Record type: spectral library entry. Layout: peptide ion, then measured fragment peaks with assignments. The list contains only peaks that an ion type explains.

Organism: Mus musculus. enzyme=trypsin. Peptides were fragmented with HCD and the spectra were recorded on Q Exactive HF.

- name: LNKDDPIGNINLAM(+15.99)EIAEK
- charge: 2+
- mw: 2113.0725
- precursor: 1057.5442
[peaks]
{129.102, 1000} <y1-H2O>
{130.086, 163} <y1-NH3>
{147.112, 320} <y1>
{228.134, 210} <b2>
{258.144, 163} <y2-H2O>
{276.154, 132} <y2>
{347.193, 320} <y3>
{348.120, 77} <internal-AM(+15.99)E>
{359.155, 251} <internal-KDD>
{382.207, 126} <internal-PIGN>
{460.274, 174} <y4>
{471.254, 194} <b4>
{473.197, 140} <internal-NKDD>
{586.282, 322} <b5>
{672.356, 83} <y6-CH4SO>
{743.392, 136} <y7-CH4SO>
{796.413, 80} <b7>
{807.387, 102} <y7>
{970.512, 105} <y9-CH4SO>
{1528.793, 98} <y14>
END
Confidence: 0.99

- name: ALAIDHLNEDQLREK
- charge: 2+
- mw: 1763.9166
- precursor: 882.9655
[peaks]
{110.071, 464} <imm(H)>
{129.102, 55} <y1-H2O>
{157.133, 566} <a2>
{185.128, 1000} <b2>
{223.155, 112} <internal-HL-CO>
{225.097, 108} <internal-DH-CO>
{251.149, 127} <internal-HL>
{253.092, 227} <internal-DH>
{256.164, 735} <b3>
{300.155, 122} <internal-AID>
{366.176, 165} <internal-IDH>
{432.256, 76} <y3>
{437.212, 70} <internal-AIDH>
{484.275, 50} <b5>
{593.339, 118} <a6>
{621.333, 166} <b6>
{641.328, 196} <y10 2+>
{656.376, 56} <y5-NH3>
{673.397, 317} <y5>
{698.840, 53} <y11 2+>
{706.422, 54} <a7>
{734.416, 70} <b7>
{788.421, 124} <y6>
{790.906, 63} <y13 2+>
{874.452, 53} <parent-NH3 2+>
{917.470, 80} <y7>
{1014.484, 90} <y8-NH3>
{1031.507, 429} <y8>
{1092.527, 49} <b10>
{1144.592, 336} <y9>
{1281.649, 231} <y10>
{1379.654, 51} <y11-NH3>
{1396.678, 222} <y11>
END
Confidence: 0.99